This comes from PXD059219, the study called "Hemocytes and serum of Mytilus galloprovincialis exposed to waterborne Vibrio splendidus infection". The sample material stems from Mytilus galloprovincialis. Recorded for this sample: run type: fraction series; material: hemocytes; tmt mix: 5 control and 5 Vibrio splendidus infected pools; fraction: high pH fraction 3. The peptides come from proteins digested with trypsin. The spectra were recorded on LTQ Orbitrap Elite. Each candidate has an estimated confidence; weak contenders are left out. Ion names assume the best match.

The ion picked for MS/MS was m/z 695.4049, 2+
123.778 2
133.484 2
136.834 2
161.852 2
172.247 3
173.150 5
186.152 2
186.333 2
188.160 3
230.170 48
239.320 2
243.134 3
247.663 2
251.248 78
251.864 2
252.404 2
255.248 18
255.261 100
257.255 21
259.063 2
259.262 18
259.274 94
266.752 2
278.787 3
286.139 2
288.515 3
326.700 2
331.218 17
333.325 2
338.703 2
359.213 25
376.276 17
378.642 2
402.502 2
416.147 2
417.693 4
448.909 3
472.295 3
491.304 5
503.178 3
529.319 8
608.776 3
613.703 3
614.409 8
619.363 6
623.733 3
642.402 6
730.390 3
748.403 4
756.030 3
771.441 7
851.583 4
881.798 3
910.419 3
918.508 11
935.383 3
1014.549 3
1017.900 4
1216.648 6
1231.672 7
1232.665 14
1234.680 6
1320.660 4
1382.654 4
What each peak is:
mz,ion
230.17,whole tag
331.22,a1
359.21,b1
376.28,y1
472.30,b2
491.30,y2
529.32,b3
614.41,a4
619.36,y3
642.40,b4
730.39,y4-H2O
748.40,y4
771.44,b5
918.51,y6
Shortlist:
* (tmt)-EIGLEQDK(tmt) (confidence 99%)
Modified residues: a TMT 6/10/11-plex tag on the N-terminus and a TMT 6/10/11-plex tag on K8 | Formula: C55[13C]8H106N12[15N]2O20 | Monoisotopic mass: 1388.7917 Da | Precursor mass error: +2.6 ppm | Protein: Pyruvate carboxylase (MGAL_10B012216, A0A8B6G4A3) | Location: 374-381 | Protein's organism: Mytilus galloprovincialis | Precursor neutral mass: 1388.795 Da | Residues the ladder does not order: none